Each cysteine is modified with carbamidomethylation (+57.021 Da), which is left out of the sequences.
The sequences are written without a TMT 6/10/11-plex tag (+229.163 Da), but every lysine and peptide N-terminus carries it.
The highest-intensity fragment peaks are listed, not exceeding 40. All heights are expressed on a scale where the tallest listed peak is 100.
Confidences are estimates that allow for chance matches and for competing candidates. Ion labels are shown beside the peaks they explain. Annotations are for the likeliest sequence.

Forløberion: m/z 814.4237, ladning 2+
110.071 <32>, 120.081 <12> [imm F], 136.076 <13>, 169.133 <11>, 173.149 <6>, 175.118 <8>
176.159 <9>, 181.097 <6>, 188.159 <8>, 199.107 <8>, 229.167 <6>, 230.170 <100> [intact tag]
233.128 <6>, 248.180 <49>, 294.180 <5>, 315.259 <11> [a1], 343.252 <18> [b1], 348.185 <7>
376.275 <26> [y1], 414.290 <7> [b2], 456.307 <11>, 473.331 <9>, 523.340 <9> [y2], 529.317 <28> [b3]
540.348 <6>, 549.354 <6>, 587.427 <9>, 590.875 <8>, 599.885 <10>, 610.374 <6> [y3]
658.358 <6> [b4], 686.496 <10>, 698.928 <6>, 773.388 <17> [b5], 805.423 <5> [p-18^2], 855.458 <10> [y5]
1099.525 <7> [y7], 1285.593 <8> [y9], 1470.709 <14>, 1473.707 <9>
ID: LADEDMNSFK (0.99)
Precursor mass error: -0.0 ppm
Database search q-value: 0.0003
Source protein: Inter-alpha-trypsin inhibitor heavy chain H3 (ITIH3, P56652)
Position in protein: 507-516
Taxon: Bos taurus
Neutral mass: 1626.833 Da
Order not fixed by the main ion series: M6-N7

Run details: Organism(s): Bos taurus. Digested with trypsin. Analysis was carried out on Q Exactive Plus.